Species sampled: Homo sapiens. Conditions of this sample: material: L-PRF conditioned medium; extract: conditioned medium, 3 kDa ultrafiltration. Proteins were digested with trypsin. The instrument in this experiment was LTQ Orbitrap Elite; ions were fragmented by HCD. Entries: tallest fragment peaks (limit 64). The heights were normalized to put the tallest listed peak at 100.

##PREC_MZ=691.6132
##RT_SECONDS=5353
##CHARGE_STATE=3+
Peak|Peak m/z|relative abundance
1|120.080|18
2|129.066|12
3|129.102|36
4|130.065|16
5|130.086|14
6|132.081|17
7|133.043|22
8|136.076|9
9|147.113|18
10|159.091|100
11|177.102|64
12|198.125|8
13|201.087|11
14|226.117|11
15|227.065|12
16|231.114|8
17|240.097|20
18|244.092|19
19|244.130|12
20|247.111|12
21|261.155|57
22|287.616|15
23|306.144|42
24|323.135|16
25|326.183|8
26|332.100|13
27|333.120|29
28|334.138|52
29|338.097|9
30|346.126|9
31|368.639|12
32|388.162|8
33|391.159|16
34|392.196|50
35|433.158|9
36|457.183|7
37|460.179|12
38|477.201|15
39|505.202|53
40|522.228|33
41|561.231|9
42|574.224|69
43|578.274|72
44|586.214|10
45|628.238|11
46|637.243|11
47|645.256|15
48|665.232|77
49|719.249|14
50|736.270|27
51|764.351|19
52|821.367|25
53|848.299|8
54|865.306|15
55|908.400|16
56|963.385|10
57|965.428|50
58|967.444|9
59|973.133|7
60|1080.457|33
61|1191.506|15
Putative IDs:
* [Carbamidomethyl]-FEGNC[Carbamidomethyl]AEQDGSGWWMNK, good, 85%
* other, speculative, 15%
Modifications: carbamidomethylation on the N-terminus and carbamidomethylation on C5; Intensity explained: 67%; Protein: Fibrinogen gamma chain (FGG, P02679); Location: 348-364; Protein's organism: Homo sapiens
Labelled peaks:
120.080 imm F
129.102 y1-H2O
130.086 y1-NH3
133.043 imm C(cam)
147.113 y1
159.091 imm W
177.102 a1
201.087 int(AE)
244.092 int(QD)
244.130 y2-NH3
261.155 y2
306.144 a2
332.100 int(GNC[Carbamidomethyl])
334.138 b2
388.162 int(GSGW)
391.159 b3
392.196 y3
505.202 b4
578.274 y4
665.232 b5
719.249 b6-NH3
736.270 b6
764.351 y5
821.367 y6
865.306 b7
908.400 y7
965.428 y8
1080.457 y9